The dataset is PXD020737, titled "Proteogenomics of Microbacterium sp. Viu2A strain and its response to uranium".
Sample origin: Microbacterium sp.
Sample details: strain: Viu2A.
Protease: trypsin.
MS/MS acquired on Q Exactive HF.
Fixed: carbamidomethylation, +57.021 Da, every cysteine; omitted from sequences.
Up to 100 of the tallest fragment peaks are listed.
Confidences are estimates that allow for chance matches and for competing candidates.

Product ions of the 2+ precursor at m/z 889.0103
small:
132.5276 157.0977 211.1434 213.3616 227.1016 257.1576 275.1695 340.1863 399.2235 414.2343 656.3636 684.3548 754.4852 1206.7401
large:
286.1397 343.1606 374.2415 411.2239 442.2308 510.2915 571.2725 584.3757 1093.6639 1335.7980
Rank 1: GDLGVELPLEAVPIVQK
Reliability: confident, 99%
Modifications: none
Formula: C81H137N19O25
Theoretical neutral mass: 1776.0033 Da
Error: +1.5 ppm
Matched intensity: 94%
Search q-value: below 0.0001
Neutral mass: 1776.006 Da
Residues whose order the peaks leave open: G1-L3, P8-E10, A11-V12, P13-I14, Q16-K17
Annotated peaks:
m/z 275.1695: y2
m/z 374.2415: y3
m/z 584.3757: y5
m/z 754.4852: y7
m/z 1093.6639: y10
m/z 1206.7401: y11
m/z 1335.7980: y12
m/z 286.1397: b3
m/z 343.1606: b4
m/z 442.2308: b5
m/z 571.2725: b6
m/z 684.3548: b7
m/z 414.2343: a5
m/z 656.3636: a7
m/z 157.0977: int GV
m/z 211.1434: int LP
m/z 340.1863: int ELP
m/z 399.2235: int LGVE
m/z 411.2239: int PLEA
m/z 510.2915: int PLEAV